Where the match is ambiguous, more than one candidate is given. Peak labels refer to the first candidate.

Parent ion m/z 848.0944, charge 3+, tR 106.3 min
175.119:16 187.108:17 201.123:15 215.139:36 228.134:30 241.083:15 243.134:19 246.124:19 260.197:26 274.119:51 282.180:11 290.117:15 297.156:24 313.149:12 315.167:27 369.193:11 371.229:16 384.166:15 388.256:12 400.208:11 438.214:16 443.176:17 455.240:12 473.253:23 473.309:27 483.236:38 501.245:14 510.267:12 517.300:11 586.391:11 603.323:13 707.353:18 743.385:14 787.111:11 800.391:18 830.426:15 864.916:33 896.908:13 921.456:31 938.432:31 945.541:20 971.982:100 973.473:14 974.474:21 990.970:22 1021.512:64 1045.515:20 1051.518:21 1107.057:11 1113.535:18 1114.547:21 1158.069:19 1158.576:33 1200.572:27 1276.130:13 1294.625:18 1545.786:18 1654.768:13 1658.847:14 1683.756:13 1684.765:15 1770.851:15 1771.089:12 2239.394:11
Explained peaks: 260.20: y2, 388.26: y3, 517.30: y4, 830.43: y7, 974.47: y9, 1200.57: y11, 707.35: y13++, 800.39: y14++, 864.92: y15++, 921.46: y16++, 971.98: y17++, 1021.51: y18++, 1114.55: y19++, 1158.07: y20++, 228.13: b3, 315.17: b4, 501.25: b5, 371.23: y3-NH3, 297.16: b4-H2O, 483.24: b5-H2O, 473.25: a5, 187.11: VS internal, 201.12: VT internal, 215.14: TL internal, 243.13: LE internal, 246.12: SW-CO internal, 274.12: SW internal, 400.21: WGR internal, 443.18: PSEE internal, 1158.58: y20++ 13C
Call: AGVSWVTLEWGRPEGSPSEEQLK [0.99]
Monoisotopic mass: 2541.2500 Da; Precursor error: +4.5 ppm; Backbone bonds with an ion: 14 of 22; Protein: Fibronectin type III domain containing 3Ba (fndc3ba, A0A8C4HPU7); Residues: 490-512

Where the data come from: The sample was prepared from Dicentrarchus labrax. Conditions of this sample: material: liver; time: 85 days of feeding. Protease used: trypsin. The instrument was Q Exactive.